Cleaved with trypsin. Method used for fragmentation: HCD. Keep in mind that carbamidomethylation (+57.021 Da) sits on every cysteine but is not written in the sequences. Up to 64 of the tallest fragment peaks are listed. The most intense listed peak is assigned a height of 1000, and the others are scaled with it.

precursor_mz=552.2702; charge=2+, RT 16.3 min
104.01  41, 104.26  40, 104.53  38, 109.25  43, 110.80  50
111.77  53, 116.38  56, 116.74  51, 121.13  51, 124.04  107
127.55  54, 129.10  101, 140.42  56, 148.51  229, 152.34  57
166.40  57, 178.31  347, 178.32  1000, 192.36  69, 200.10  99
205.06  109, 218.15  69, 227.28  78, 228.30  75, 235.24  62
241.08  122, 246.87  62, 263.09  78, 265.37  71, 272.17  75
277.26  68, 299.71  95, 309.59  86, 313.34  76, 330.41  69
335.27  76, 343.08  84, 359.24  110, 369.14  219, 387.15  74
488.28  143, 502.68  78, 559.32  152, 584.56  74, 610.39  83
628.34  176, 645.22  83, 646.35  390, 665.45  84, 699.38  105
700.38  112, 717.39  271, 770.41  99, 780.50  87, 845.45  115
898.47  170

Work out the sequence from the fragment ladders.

Precursor m/z 552.2702 at 2+ works out to 1102.526 Da neutral mass.

y series | from C-terminus | start H2O + H+ (19.018):
y ion 359.24: +340.22 = an unresolved gap
y ion 488.28: +129.04 = E
y ion 559.32: +71.04 = A
y ion 646.35: +87.03 = S
y ion 717.39: +71.04 = A
y ion 845.45: +128.06 = Q
End of the y ladder to MH+: 258.08 = perhaps E + E

Partial sequence: (258.08 Da)QASAE(340.22 Da).

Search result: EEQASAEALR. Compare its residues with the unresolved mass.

- EE: calculated 258.085, observed 258.08
- ALR: calculated 340.222, observed 340.22
The peptide's calculated mass is 1102.525 Da.

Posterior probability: 99%
Assignments:
- y3+, 359.24
- y4+, 488.28
- y5+, 559.32
- y6+, 646.35
- y7+, 717.39
- y8+, 845.45
- b3+, 387.15
- y6-H2O+, 628.34
- y7-H2O+, 699.38
- b2-H2O+, 241.08
- b3-H2O+, 369.14